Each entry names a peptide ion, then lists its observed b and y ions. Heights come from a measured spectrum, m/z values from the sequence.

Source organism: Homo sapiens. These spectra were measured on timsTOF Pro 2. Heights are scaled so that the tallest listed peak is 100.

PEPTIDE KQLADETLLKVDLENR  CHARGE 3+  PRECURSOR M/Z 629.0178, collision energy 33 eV
289.162 Th, 27 [y_2]
370.245 Th, 37 [b_3]
393.703 Th, 20 [b_7(2+)]
418.204 Th, 37 [y_3]
437.243 Th, 34 [y_7(2+)]
441.282 Th, 37 [b_4]
493.785 Th, 39 [y_8(2+)]
531.289 Th, 74 [y_4]
550.327 Th, 34 [y_9(2+)]
556.309 Th, 6 [b_5]
600.851 Th, 34 [y_10(2+)]
620.369 Th, 6 [b_11(2+)]
646.315 Th, 64 [y_5]
665.372 Th, 13 [y_11(2+)]
677.882 Th, 29 [b_12(2+)]
685.352 Th, 6 [b_6]
722.886 Th, 79 [y_12(2+)]
745.384 Th, 46 [y_6]
758.404 Th, 27 [y_13(2+)]
786.399 Th, 21 [b_7]
814.946 Th, 58 [y_14(2+)]
873.479 Th, 18 [y_7]
878.976 Th, 15 [y_15(2+)]
899.483 Th, 42 [b_8]
986.563 Th, 50 [y_8]
1012.567 Th, 20 [b_9]
1099.647 Th, 100 [y_9]
1200.695 Th, 6 [y_10]
1329.737 Th, 30 [y_11]
1444.764 Th, 7 [y_12]
1515.801 Th, 8 [y_13]

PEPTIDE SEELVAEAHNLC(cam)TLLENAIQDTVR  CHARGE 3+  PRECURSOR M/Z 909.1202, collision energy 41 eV
217.082 Th, 70 [b_2]
346.124 Th, 50 [b_3]
375.235 Th, 38 [y_3]
458.746 Th, 52 [y_8(2+)]
459.209 Th, 48 [b_4]
490.262 Th, 45 [y_4]
540.751 Th, 100 [b_10(2+)]
558.277 Th, 40 [b_5]
597.293 Th, 48 [b_11(2+)]
618.321 Th, 85 [y_5]
629.314 Th, 10 [b_6]
677.309 Th, 23 [b_12(2+)]
727.833 Th, 22 [b_13(2+)]
731.405 Th, 83 [y_6]
758.357 Th, 30 [b_7]
784.375 Th, 25 [b_14(2+)]
802.442 Th, 10 [y_7]
840.917 Th, 23 [b_15(2+)]
905.438 Th, 10 [b_16(2+)]
916.485 Th, 84 [y_8]
948.983 Th, 38 [y_16(2+)]
962.459 Th, 26 [b_17(2+)]
984.502 Th, 10 [y_17(2+)]
997.978 Th, 21 [b_18(2+)]
1045.527 Th, 39 [y_9]
1049.023 Th, 19 [y_18(2+)]
1054.520 Th, 20 [b_19(2+)]
1080.496 Th, 51 [b_10]
1084.542 Th, 22 [y_19(2+)]
1134.076 Th, 39 [y_20(2+)]
1158.611 Th, 51 [y_10]
1190.618 Th, 10 [y_21(2+)]
1193.580 Th, 31 [b_11]
1255.139 Th, 10 [y_22(2+)]
1271.695 Th, 56 [y_11]
1372.743 Th, 11 [y_12]
1454.658 Th, 9 [b_13]
1567.742 Th, 21 [b_14]
1645.858 Th, 30 [y_14]

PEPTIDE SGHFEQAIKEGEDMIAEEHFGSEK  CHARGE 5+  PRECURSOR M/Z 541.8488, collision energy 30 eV
282.120 Th, 36 [b_3]
352.672 Th, 66 [y_6(2+)]
363.187 Th, 25 [y_3]
420.209 Th, 31 [y_4]
429.188 Th, 61 [b_4]
517.233 Th, 47 [y_9(2+)]
558.231 Th, 79 [b_5]
564.278 Th, 93 [b_10(2+)]
567.277 Th, 100 [y_5]
592.788 Th, 26 [b_11(2+)]
686.289 Th, 27 [b_6]
704.336 Th, 11 [y_6]
714.823 Th, 68 [b_13(2+)]
757.326 Th, 67 [b_7]
833.379 Th, 46 [y_7]
962.421 Th, 36 [y_8]
1033.458 Th, 33 [y_9]

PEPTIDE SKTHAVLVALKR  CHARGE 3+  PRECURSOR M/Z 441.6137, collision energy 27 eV
216.134 Th, 18 [b_2]
244.171 Th, 12 [y_4(2+)]
263.143 Th, 8 [b_5(2+)]
293.705 Th, 17 [y_5(2+)]
303.214 Th, 37 [y_2]
312.677 Th, 12 [b_6(2+)]
317.182 Th, 18 [b_3]
350.247 Th, 15 [y_6(2+)]
369.219 Th, 19 [b_7(2+)]
399.782 Th, 7 [y_7(2+)]
416.298 Th, 60 [y_3]
435.300 Th, 24 [y_8(2+)]
454.241 Th, 26 [b_4]
454.272 Th, 21 [b_9(2+)]
487.335 Th, 100 [y_4]
503.830 Th, 54 [y_9(2+)]
525.278 Th, 18 [b_5]
554.353 Th, 17 [y_10(2+)]
586.404 Th, 78 [y_5]
624.346 Th, 32 [b_6]
699.488 Th, 20 [y_6]
737.430 Th, 21 [b_7]
798.556 Th, 44 [y_7]
836.499 Th, 4 [b_8]
869.593 Th, 36 [y_8]
907.536 Th, 3 [b_9]
1020.620 Th, 3 [b_10]

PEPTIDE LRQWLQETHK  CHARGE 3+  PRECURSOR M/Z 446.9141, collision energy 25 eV
398.251 Th, 73 [b_3]
471.246 Th, 34 [y_7(2+)]
514.262 Th, 11 [y_4]
584.330 Th, 78 [b_4]
613.325 Th, 100 [y_9(2+)]
642.321 Th, 55 [y_5]
697.414 Th, 12 [b_5]

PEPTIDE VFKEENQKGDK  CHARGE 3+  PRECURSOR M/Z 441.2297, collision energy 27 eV
319.161 Th, 62 [y_3]
447.256 Th, 43 [y_4]
474.225 Th, 76 [y_8(2+)]
504.282 Th, 28 [b_4]
530.775 Th, 71 [b_9(2+)]
538.273 Th, 100 [y_9(2+)]
611.807 Th, 59 [y_10(2+)]
689.358 Th, 33 [y_6]
818.400 Th, 78 [y_7]
947.443 Th, 71 [y_8]
1075.538 Th, 35 [y_9]

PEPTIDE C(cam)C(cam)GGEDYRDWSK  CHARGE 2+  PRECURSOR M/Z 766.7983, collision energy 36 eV
321.069 Th, 14 [b_2]
378.090 Th, 100 [b_3]
420.224 Th, 62 [y_3]
435.112 Th, 14 [b_4]
535.251 Th, 76 [y_4]
564.154 Th, 14 [b_5]
854.416 Th, 43 [y_6]
969.442 Th, 28 [y_7]
998.345 Th, 34 [b_8]
1113.372 Th, 46 [b_9]
1212.528 Th, 16 [y_10]
1299.452 Th, 14 [b_10]
1386.484 Th, 30 [b_11]

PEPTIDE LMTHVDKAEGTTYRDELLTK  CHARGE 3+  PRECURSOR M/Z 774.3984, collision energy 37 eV
245.132 Th, 25 [b_2]
248.160 Th, 20 [y_2]
346.180 Th, 30 [b_3]
361.245 Th, 35 [y_3]
474.329 Th, 53 [y_4]
483.238 Th, 64 [b_4]
541.769 Th, 10 [b_10(2+)]
582.307 Th, 77 [b_5]
592.292 Th, 70 [b_11(2+)]
603.371 Th, 68 [y_5]
648.843 Th, 48 [y_11(2+)]
697.334 Th, 60 [b_6]
718.398 Th, 22 [y_6]
748.883 Th, 23 [y_13(2+)]
802.398 Th, 40 [b_14(2+)]
812.931 Th, 19 [y_14(2+)]
825.429 Th, 42 [b_7]
859.912 Th, 36 [b_15(2+)]
870.444 Th, 100 [y_15(2+)]
919.978 Th, 47 [y_16(2+)]
924.433 Th, 26 [b_16(2+)]
980.975 Th, 48 [b_17(2+)]
988.508 Th, 58 [y_17(2+)]
1025.508 Th, 23 [b_9]
1037.517 Th, 56 [b_18(2+)]
1039.032 Th, 81 [y_18(2+)]
1088.041 Th, 41 [b_19(2+)]
1138.610 Th, 43 [y_9]

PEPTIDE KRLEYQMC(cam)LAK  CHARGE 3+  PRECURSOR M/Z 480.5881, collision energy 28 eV
331.234 Th, 100 [y_3]
475.250 Th, 59 [b_7(2+)]
491.265 Th, 57 [y_4]
527.330 Th, 73 [b_4]
555.265 Th, 90 [b_8(2+)]
622.305 Th, 98 [y_5]
690.393 Th, 81 [b_5]

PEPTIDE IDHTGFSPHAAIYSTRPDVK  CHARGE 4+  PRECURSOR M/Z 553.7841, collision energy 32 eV
246.181 Th, 39 [y_2]
366.177 Th, 19 [b_3]
428.203 Th, 14 [b_8(2+)]
467.225 Th, 66 [b_4]
496.733 Th, 10 [b_9(2+)]
532.251 Th, 25 [b_10(2+)]
539.798 Th, 94 [y_9(2+)]
567.770 Th, 31 [b_11(2+)]
610.835 Th, 100 [y_11(2+)]
614.362 Th, 7 [y_5]
671.315 Th, 31 [b_6]
758.347 Th, 15 [b_7]
802.442 Th, 9 [y_7]
855.400 Th, 9 [b_8]
965.505 Th, 34 [y_8]
1078.589 Th, 14 [y_9]
1149.626 Th, 8 [y_10]
1220.663 Th, 17 [y_11]

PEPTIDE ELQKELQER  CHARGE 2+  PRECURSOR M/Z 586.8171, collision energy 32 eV
304.162 Th, 13 [y_2]
371.193 Th, 40 [b_3]
432.220 Th, 53 [y_3]
545.304 Th, 29 [y_4]
674.347 Th, 91 [y_5]
802.442 Th, 100 [y_6]
930.500 Th, 52 [y_7]

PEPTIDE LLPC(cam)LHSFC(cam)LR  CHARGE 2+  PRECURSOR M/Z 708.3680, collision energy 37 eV
288.203 Th, 25 [y_2]
595.302 Th, 95 [y_4]
682.334 Th, 82 [y_5]
819.393 Th, 52 [y_6]
932.477 Th, 100 [y_7]
1092.508 Th, 25 [y_8]
1189.561 Th, 57 [y_9]

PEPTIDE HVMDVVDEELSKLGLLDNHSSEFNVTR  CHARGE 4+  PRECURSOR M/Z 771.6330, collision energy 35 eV
237.135 Th, 33 [b_2]
276.167 Th, 29 [y_2]
368.175 Th, 30 [b_3]
527.729 Th, 100 [b_9(2+)]
538.760 Th, 31 [y_9(2+)]
582.270 Th, 66 [b_5]
584.271 Th, 29 [b_10(2+)]
595.781 Th, 94 [y_10(2+)]
636.346 Th, 31 [y_5]
681.339 Th, 13 [b_6]
691.835 Th, 42 [b_12(2+)]
709.837 Th, 100 [y_12(2+)]
748.377 Th, 61 [b_13(2+)]
766.379 Th, 75 [y_13(2+)]
776.887 Th, 33 [b_14(2+)]
794.889 Th, 30 [y_14(2+)]
796.366 Th, 78 [b_7]
851.431 Th, 47 [y_15(2+)]
852.421 Th, 28 [y_7]
915.479 Th, 84 [y_16(2+)]
925.408 Th, 28 [b_8]
939.453 Th, 60 [y_8]
958.995 Th, 51 [y_17(2+)]
1054.451 Th, 35 [b_9]
1076.512 Th, 13 [y_9]
1080.058 Th, 27 [y_19(2+)]
1167.535 Th, 28 [b_10]
1190.555 Th, 27 [y_10]
1358.675 Th, 25 [y_24(2+)]